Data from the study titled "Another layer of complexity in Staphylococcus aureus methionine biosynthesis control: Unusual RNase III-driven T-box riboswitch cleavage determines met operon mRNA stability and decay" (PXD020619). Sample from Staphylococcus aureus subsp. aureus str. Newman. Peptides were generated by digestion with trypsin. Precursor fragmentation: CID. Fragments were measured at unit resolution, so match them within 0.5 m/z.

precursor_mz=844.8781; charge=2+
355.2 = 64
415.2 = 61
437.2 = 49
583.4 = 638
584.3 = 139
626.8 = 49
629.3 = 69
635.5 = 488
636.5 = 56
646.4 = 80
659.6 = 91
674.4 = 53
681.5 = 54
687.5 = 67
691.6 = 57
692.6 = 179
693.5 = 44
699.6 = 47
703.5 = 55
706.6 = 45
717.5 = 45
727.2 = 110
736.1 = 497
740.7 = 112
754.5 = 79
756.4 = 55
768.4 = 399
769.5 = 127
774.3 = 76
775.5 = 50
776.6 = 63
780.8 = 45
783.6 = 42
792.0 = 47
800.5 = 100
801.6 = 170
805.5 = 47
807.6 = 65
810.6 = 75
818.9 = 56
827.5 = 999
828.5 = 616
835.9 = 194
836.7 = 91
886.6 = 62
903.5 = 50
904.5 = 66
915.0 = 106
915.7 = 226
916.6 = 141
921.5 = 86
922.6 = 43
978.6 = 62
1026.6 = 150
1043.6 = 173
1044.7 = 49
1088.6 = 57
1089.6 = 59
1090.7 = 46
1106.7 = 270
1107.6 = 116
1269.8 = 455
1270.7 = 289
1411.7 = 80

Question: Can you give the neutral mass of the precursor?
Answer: From (m/z − 1.00728) × 2 we get 1687.742 Da.

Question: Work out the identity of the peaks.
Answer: 415.2 -> y3; 583.4 -> y5; 584.3 -> y5 isotope; 629.3 -> b6-NH3; 635.5 -> y11^2+; 646.4 -> b6; 692.6 -> y12^2+; 736.1 -> y13^2+; 756.4 -> b7-H2O; 768.4 -> y7; 769.5 -> y7 isotope; 774.3 -> b7; 801.6 -> y14^2+; 835.9 -> precursor-H2O^2+; 903.5 -> b8-H2O; 904.5 -> b8-NH3; 915.7 -> y8; 916.6 -> y8 isotope; 921.5 -> b8; 922.6 -> b8 isotope; 978.6 -> b9; 1026.6 -> y9-NH3; 1043.6 -> y9; 1044.7 -> y9 isotope; 1088.6 -> b10-H2O; 1089.6 -> b10-NH3; 1090.7 -> b10-NH3 isotope; 1106.7 -> b10; 1107.6 -> b10 isotope; 1269.8 -> y11; 1270.7 -> y11 isotope; 1411.7 -> b13

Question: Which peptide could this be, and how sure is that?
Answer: SMSNPEQFGQPAHMK (high, 99%)

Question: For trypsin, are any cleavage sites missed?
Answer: None were missed.

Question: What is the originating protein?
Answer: Neutral metalloproteinase (aur, A0A0H3KFC0), residues 409 to 423.